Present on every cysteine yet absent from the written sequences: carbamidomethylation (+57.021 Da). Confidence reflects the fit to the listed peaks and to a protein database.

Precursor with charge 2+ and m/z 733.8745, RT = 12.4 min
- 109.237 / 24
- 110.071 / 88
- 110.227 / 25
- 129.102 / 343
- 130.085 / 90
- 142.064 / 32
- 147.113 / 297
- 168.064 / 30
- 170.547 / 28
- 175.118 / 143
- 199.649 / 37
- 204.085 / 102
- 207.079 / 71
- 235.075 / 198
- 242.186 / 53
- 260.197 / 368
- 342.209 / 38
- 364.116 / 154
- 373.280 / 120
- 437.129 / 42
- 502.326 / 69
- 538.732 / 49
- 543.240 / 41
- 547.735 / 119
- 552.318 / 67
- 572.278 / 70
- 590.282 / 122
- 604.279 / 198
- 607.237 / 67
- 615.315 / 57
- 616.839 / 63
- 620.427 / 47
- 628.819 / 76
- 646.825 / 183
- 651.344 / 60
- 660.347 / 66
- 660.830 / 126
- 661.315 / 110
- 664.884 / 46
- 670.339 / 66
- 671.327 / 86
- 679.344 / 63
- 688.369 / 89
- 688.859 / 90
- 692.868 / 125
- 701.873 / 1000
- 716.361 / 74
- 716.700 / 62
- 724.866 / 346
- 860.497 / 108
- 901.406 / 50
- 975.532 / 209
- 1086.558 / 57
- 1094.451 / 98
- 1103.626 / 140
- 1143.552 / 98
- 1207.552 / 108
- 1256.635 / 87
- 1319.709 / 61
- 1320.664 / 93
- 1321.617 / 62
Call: M[Oxidation]SEKDTKEEILK
Confidence in the match: confident
Mods: oxidation on M1 | Molecular formula: C61H107N15O24S | Mass error: +0.7 ppm | Explained intensity: 64% | Bond coverage: 9 of 11 | Observed mass: 1465.734 Da
Fragment assignments: {"129.102": "y1-H2O", "130.085": "y1-NH3", "147.113": "y1", "207.079": "a2", "235.075": "b2", "242.186": "y2-H2O", "260.197": "y2", "364.116": "b3", "373.280": "y3", "502.326": "y4", "538.732": "b9-H2O++", "543.240": "b5-CH4SO", "547.735": "b9++", "552.318": "y9++", "604.279": "b10++", "607.237": "b5", "616.839": "y10++", "651.344": "y11-H2O++", "660.347": "y11++", "701.873": "precursor-CH4SO++", "724.866": "precursor-H2O++", "975.532": "y8", "1103.626": "y9", "1143.552": "b10-CH4SO", "1207.552": "b10", "1256.635": "b11-CH4SO", "1319.709": "y11"}

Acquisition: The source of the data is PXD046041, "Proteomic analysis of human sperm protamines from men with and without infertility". The sample material stems from Homo sapiens. The study assesses protamine isoforms and post-translational modifications in human sperm to find how they differ in infertile men with reduced sperm motility or low sperm count. Sperm from fertile normozoospermic men, infertile asthenozoospermic men and infertile oligoasthenoteratozoospermic men were analysed by top-down and bottom-up LC-MS. These bottom-up runs digest gel-isolated protamine bands with trypsin, chymotrypsin or elastase. The proteins were cleaved with trypsin. The spectra were recorded on Orbitrap Fusion Lumos.